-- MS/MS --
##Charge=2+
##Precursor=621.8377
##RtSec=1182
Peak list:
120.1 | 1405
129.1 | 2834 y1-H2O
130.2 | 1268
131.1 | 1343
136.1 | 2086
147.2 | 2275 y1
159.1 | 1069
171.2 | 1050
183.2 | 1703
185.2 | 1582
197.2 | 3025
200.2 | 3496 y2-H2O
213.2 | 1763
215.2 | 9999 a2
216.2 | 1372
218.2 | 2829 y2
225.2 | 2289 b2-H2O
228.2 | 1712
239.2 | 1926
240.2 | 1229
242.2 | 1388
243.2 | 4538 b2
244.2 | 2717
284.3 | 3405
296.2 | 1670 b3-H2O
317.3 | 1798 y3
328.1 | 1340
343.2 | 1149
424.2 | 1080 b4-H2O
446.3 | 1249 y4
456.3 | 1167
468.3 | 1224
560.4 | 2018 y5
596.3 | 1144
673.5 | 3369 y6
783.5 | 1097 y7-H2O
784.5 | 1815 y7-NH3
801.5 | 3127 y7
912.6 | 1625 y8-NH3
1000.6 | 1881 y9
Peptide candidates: {"ELAQQLNEVAK": "secure"}
PTMs: none
Error: -0.6 ppm
Explained intensity: 58%
Backbone bonds with an ion: 8 of 10
From protein: FACT complex subunit (551612, A0A7M7TFV9)
Protein positions: 486-496

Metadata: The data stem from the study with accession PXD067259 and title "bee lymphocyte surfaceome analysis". The sample was obtained from Apis mellifera. The sample: material: hemocytes; extract: cell-surface tryptic shaving peptides. Enzymatic digestion was performed using trypsin. Data were collected with HCD fragmentation on Orbitrap Exploris 240. Expect fragment mass errors of up to 0.5 m/z.